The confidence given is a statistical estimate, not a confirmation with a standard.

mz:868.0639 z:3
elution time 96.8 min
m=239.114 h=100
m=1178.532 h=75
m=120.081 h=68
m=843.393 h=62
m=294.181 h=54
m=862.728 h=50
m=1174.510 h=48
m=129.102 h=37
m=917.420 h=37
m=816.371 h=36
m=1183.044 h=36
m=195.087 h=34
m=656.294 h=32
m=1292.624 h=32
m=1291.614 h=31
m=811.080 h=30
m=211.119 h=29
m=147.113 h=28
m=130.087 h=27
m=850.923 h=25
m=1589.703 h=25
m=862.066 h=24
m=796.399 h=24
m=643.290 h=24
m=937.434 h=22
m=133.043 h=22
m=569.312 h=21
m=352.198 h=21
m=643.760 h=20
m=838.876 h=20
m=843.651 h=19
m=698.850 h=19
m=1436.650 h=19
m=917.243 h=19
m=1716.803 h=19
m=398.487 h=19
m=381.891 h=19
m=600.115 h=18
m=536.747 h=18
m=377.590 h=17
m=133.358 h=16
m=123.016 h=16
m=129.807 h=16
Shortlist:
1. HTLFQC[Carbamidomethyl]NIC[Carbamidomethyl]HINFTSC[Carbamidomethyl]FGAFK - secure
Modifications: carbamidomethylation on C6, carbamidomethylation on C9 and carbamidomethylation on C16; Molecular formula: C116H168N32O31S3; Precursor error: -0.6 ppm; Explained intensity: 61%; Cleavages seen: 11 of 20; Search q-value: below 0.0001; Species: Trichoplusia ni; Neutral mass: 2601.170 Da; Residues the ladder does not order: H1-T2, F4-C9, N12-F13, F17-A19
Matched peaks: 120.081 immonium F, 129.102 y1-H2O, 130.087 y1-NH3, 133.043 immonium C(cam), 147.113 y1, 211.119 a2, 239.114 b2, 294.181 y2, 352.198 b3, 569.312 y5, 656.294 b10++, 816.371 y7, 843.393 b13++, 862.066 p-H2O+++, 917.420 y8, 937.434 b15++, 1174.510 b9, 1178.532 y10, 1291.614 y11, 1292.624 y11 isotope

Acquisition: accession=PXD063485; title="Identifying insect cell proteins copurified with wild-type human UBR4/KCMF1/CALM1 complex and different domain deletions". The sample originates from Trichoplusia ni. Digested with trypsin. How were the spectra acquired? On Orbitrap Exploris 480, using HCD.